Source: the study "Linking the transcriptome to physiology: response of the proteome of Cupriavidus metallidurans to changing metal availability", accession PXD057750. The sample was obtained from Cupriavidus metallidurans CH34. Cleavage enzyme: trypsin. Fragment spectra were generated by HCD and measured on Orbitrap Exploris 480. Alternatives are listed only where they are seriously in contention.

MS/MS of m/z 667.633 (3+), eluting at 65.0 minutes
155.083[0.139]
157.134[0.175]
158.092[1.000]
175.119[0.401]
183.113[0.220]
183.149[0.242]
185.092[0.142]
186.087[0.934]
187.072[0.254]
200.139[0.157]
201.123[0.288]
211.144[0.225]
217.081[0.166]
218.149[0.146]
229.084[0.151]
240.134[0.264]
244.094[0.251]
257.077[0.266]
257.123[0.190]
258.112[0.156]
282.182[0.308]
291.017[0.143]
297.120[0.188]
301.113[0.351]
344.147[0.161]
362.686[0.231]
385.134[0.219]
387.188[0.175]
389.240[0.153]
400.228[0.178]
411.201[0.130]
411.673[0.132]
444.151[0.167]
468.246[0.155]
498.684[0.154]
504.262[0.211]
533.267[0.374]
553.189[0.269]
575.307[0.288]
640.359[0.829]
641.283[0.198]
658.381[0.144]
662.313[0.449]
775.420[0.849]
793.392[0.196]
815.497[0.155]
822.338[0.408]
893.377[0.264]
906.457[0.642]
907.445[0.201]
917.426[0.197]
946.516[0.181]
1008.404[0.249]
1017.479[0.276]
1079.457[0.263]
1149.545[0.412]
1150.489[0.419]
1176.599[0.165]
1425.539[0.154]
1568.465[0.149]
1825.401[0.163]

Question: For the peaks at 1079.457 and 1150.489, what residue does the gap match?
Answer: They sit 71.032 apart, and that matches alanine (A) (residue mass 71.037).

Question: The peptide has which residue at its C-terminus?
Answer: Arginine (R)

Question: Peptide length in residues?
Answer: 19 amino acid residues.

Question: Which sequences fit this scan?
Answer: LDDEPAPIAADAC(cam)EATGER [99%]

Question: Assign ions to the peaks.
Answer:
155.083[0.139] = n/a
157.134[0.175] = n/a
158.092[1.000] = y1-NH3
175.119[0.401] = y1
183.113[0.220] = n/a
183.149[0.242] = n/a
185.092[0.142] = n/a
186.087[0.934] = n/a
187.072[0.254] = n/a
200.139[0.157] = n/a
201.123[0.288] = a2
211.144[0.225] = n/a
217.081[0.166] = n/a
218.149[0.146] = n/a
229.084[0.151] = n/a
240.134[0.264] = n/a
244.094[0.251] = n/a
257.077[0.266] = n/a
257.123[0.190] = n/a
258.112[0.156] = n/a
282.182[0.308] = int API
291.017[0.143] = n/a
297.120[0.188] = n/a
301.113[0.351] = n/a
344.147[0.161] = b3
362.686[0.231] = n/a
385.134[0.219] = n/a
387.188[0.175] = n/a
389.240[0.153] = n/a
400.228[0.178] = n/a
411.201[0.130] = n/a
411.673[0.132] = y7(2+)
444.151[0.167] = n/a
468.246[0.155] = int PIAAD
498.684[0.154] = n/a
504.262[0.211] = n/a
533.267[0.374] = y5
553.189[0.269] = n/a
575.307[0.288] = n/a
640.359[0.829] = n/a
641.283[0.198] = b6
658.381[0.144] = n/a
662.313[0.449] = y6
775.420[0.849] = n/a
793.392[0.196] = n/a
815.497[0.155] = n/a
822.338[0.408] = y7
893.377[0.264] = y8
906.457[0.642] = n/a
907.445[0.201] = n/a
917.426[0.197] = n/a
946.516[0.181] = n/a
1008.404[0.249] = y9
1017.479[0.276] = n/a
1079.457[0.263] = y10
1149.545[0.412] = n/a
1150.489[0.419] = y11
1176.599[0.165] = n/a
1425.539[0.154] = n/a
1568.465[0.149] = n/a
1825.401[0.163] = n/a
Further peaks fit a co-eluting peptide: NADQMSLADIEK (2+), giving b2 (186.087), b3 (301.113), y3 (389.240), y4 (504.262), y5 (575.307), y7 (775.420), y8 (906.457), y10 (1149.545)